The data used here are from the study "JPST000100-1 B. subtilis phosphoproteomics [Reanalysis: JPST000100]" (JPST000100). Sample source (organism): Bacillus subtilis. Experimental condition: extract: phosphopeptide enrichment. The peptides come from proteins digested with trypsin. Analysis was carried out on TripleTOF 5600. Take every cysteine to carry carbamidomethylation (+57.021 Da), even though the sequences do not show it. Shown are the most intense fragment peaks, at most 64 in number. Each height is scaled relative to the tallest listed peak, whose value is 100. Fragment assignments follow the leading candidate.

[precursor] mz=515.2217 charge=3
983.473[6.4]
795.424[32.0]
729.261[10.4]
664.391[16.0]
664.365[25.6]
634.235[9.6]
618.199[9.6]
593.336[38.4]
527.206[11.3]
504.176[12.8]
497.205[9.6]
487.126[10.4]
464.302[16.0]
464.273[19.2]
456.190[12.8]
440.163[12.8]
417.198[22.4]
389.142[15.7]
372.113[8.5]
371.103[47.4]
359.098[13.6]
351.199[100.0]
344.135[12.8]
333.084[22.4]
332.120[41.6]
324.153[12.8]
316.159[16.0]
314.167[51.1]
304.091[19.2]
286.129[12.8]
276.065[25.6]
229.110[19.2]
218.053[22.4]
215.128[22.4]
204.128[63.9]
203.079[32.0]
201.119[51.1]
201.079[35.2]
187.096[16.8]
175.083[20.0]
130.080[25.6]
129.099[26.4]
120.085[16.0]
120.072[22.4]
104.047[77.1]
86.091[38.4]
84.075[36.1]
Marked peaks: 351.199 y3; 593.336 y5; 664.365 y6; 333.084 b3; 983.473 y9
Interpretation: GCDLDGMMAEIFGK 90%
Elemental formula: C64H102N16O22S3
Theoretical neutral mass: 1542.6517 Da
Share of listed intensity explained: 16%
Backbone bonds with an ion: 5 of 13
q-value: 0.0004
Measured neutral mass: 1542.643 Da
Residues whose order the peaks leave open: G1-D3, L4-D5, G6-M8, E10-I11, F12-K14